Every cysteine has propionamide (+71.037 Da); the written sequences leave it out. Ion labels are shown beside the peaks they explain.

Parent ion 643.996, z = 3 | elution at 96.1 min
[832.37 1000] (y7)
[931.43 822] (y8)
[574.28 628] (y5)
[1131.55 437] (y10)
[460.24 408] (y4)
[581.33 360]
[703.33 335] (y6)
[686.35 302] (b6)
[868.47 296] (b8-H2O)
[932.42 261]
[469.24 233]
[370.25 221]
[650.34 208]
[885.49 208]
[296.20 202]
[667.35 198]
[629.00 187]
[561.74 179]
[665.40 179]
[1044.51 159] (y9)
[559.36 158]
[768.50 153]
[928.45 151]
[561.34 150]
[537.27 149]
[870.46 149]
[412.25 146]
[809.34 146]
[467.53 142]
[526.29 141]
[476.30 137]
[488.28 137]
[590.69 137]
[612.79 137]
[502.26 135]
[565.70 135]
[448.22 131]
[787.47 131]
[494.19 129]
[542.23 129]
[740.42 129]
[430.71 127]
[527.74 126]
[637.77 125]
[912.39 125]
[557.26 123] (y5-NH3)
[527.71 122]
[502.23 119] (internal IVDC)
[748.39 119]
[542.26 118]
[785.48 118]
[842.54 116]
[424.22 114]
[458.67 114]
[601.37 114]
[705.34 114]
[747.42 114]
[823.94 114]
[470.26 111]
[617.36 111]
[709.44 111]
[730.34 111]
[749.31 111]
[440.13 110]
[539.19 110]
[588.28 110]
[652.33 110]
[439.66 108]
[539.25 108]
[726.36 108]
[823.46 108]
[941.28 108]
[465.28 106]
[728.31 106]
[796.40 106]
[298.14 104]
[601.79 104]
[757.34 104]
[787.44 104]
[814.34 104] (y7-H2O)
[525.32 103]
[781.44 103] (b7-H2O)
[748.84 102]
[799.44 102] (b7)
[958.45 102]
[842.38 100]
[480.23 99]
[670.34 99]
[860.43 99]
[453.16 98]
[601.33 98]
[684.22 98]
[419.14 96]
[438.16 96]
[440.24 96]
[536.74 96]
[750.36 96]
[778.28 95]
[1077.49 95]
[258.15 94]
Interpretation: AIVDCIISIVEENPESK
Chance of being right: 99%
Alternatives: none
Mods: only the fixed ones
Elemental formula: C83H140N20O30S
Intensity explained: 31%
Cleavages seen: 8 of 16
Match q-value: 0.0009
Protein match: Coatomer subunit gamma-2 (COPG2, Q9UBF2)

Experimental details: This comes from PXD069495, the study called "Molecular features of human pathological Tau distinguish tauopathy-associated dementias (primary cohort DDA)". The sample was obtained from Homo sapiens. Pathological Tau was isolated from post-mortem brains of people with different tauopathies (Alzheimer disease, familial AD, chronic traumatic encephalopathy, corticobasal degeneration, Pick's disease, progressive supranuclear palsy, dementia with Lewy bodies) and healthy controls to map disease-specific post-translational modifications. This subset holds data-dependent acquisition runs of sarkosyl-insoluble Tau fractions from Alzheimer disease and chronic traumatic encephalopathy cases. Sample conditions: material: cerebral cortex; clinical group: chronic traumatic encephalopathy; extract: sarkosyl-insoluble fraction. The digestion used trypsin. Analysis was carried out on timsTOF Pro.